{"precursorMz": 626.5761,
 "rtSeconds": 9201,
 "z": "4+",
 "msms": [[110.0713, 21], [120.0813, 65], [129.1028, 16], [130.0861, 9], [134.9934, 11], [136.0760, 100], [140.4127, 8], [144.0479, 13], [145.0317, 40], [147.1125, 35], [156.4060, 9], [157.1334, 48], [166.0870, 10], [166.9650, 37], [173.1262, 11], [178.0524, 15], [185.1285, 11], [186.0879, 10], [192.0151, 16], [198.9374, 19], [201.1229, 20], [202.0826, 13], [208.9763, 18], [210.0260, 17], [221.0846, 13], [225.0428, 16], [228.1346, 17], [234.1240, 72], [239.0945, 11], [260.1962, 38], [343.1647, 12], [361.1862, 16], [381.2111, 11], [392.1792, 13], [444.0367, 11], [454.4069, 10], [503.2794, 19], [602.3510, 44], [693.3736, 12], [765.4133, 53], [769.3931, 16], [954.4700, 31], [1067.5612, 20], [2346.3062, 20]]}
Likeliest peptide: NFVASHIANILNSEDLYVQDLK [fairly high, 90%]
Molecular formula: C112H175N29O36; Explained intensity: 65%; Bonds covered: 9 of 21; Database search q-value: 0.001; Neutral mass: 2502.275 Da
Fragment annotation:
immonium H 110.07
immonium F 120.08
y1-18 129.10
y1-17 130.09
immonium Y 136.08
y1 147.11
int. IA-28 157.13
int. IA 185.13
int. AN 186.09
int. NS 202.08
int. NI 228.13
a2 234.12
y2 260.20
b3 361.19
int. DLY 392.18
y4 503.28
y5 602.35
y6 765.41
b7 769.39
b9 954.47
b10 1067.56

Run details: The digesting enzyme was trypsin. Acquisition instrument: Q Exactive HF.